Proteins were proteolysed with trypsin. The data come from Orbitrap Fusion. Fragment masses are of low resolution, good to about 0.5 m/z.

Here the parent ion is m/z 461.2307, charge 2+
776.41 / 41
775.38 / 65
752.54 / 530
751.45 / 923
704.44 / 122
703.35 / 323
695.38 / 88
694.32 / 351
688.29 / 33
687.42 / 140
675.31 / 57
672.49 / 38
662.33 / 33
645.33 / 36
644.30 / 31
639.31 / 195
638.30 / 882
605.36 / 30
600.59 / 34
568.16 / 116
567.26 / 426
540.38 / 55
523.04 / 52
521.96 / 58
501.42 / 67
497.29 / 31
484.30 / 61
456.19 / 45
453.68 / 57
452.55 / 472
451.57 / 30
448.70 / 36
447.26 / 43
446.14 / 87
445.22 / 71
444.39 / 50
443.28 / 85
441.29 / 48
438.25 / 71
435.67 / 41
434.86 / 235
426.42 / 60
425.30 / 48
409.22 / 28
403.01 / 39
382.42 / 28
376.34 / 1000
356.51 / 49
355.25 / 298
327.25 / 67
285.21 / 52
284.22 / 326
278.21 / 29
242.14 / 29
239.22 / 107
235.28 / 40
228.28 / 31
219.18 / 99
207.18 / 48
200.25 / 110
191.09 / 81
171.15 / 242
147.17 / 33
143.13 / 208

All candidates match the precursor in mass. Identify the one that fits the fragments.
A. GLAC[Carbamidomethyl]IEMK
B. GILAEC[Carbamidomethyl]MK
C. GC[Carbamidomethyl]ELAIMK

Candidate B: GILAEC[Carbamidomethyl]MK.

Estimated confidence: 0.99
What each peak is: [(143.13, "a2"), (147.17, "y1"), (171.15, "b2"), (278.21, "y2"), (284.22, "b3"), (327.25, "a4"), (355.25, "b4"), (376.34, "y6++"), (438.25, "y3"), (452.55, "precursor-H2O++"), (484.30, "b5"), (567.26, "y4"), (568.16, "y4 isotope"), (638.30, "y5"), (639.31, "y5 isotope"), (644.30, "b6"), (751.45, "y6"), (752.54, "y6 isotope"), (775.38, "b7"), (776.41, "b7 isotope")]